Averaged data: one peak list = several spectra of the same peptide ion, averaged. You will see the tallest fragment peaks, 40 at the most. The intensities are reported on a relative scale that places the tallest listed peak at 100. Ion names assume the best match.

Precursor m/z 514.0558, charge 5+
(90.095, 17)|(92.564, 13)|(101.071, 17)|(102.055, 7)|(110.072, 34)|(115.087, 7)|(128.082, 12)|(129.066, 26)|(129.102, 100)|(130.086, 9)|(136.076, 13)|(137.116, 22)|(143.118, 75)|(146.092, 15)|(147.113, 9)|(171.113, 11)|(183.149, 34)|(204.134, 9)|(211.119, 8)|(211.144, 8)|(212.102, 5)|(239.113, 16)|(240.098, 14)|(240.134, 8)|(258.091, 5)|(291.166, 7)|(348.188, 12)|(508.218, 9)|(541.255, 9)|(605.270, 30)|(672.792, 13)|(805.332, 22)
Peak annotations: 101.071 = immonium Q | 102.055 = immonium E | 129.102 = y1-H2O | 130.086 = y1-NH3 | 143.118 = a2 | 147.113 = y1 | 171.113 = b2 | 204.134 = y2 | 291.166 = y3 | 348.188 = y4 | 508.218 = y5 | 605.270 = y6 | 672.792 = y13++ | 805.332 = y8
Candidate peptides: {"AVQQPIKAEEKPGRNDPCPC[Carbamidomethyl]GSGK": 0.90}
Modified residues: carbamidomethylation on C20
Share of listed intensity explained: 56%
Cleavages seen: 9 of 23
Source protein: Uncharacterized protein YecA (yecA, P0AD05)
Protein positions: 190-213
Species: Escherichia coli
Order taken from the database: A1-V2, Q3-K11, P12-D16, P17-C18

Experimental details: The material is from Escherichia coli. Frag. method: HCD.